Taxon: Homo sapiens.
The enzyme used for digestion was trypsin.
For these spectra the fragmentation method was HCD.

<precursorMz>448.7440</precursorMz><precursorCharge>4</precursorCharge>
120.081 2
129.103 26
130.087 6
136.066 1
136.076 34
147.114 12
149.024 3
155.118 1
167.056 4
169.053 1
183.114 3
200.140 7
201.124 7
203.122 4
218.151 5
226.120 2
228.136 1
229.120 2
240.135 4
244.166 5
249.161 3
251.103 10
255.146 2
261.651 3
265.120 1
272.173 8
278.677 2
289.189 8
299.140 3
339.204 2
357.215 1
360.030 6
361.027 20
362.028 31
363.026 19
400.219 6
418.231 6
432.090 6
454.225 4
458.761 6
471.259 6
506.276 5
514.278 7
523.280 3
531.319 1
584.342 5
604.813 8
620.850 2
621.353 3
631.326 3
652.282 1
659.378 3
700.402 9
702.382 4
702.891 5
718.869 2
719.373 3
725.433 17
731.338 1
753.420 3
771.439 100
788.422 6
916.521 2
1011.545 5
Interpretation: NLKDIYEKQ(+0.98)QLEAAK (probable, 90%) / NLKDIYEKQQ(+0.98)LEAAK (outside chance, 10%)
Mods: deamidation on Q9
Elemental formula: C79H130N20O27
Calculated mass: 1790.9414 Da
Precursor mass error: +3.0 ppm
Protein match: Ankyrin repeat and MYND domain-containing protein 2 (ANKMY2, Q8IV38)
Measured neutral mass: 1790.947 Da
Ion assignments for the first candidate:
| m/z | ion |
|---|---|
| 129.103 | y1-H2O |
| 130.087 | y1-NH3 |
| 136.076 | imm(Y) |
| 147.114 | y1 |
| 200.140 | a2 |
| 201.124 | y2-NH3 |
| 218.151 | y2 |
| 228.136 | b2 |
| 289.189 | y3 |
| 339.204 | b3-NH3 |
| 357.215 | LKD internal |
| 400.219 | y4-H2O |
| 418.231 | y4 |
| 458.761 | y8 2+ |
| 471.259 | b4 |
| 523.280 | y9 2+ |
| 531.319 | y5 |
| 584.342 | b5 |
| 604.813 | y10 2+ |
| 631.326 | b10 2+ |
| 659.378 | y6 |
| 718.869 | y12 2+ |
| 719.373 | y12 2+ 13C |
| 788.422 | y7 |
| 916.521 | y8 |